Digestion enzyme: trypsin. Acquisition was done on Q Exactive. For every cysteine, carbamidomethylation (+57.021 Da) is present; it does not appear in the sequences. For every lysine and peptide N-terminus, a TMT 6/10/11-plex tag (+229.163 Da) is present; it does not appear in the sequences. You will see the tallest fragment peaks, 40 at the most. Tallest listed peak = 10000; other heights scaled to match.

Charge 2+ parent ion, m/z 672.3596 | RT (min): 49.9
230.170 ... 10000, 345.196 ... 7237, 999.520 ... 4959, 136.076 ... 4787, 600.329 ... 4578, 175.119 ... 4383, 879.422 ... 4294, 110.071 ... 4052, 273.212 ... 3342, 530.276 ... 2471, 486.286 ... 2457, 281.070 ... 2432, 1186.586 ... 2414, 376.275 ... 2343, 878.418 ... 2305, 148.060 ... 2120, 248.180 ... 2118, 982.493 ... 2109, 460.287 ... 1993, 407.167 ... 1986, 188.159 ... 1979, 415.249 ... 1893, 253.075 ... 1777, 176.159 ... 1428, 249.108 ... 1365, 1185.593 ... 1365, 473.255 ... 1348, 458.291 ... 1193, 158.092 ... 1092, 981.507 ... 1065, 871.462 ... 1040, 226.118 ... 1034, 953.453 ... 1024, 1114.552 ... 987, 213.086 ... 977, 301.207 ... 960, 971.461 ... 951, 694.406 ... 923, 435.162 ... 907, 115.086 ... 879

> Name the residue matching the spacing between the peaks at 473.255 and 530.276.
Taking the difference yields 57.021, in agreement with glycine (G), residue mass 57.021.

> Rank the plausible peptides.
{"N[Deamidated]QGPQESVVR": 0.99}

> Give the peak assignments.
175.119 → y1
460.287 → y4
871.462 → y8
999.520 → y9
345.196 → b1
473.255 → b2
530.276 → b3
971.461 → b7
158.092 → y1-NH3
981.507 → y9-H2O
982.493 → y9-NH3
953.453 → b7-H2O
230.170 → cleaved tag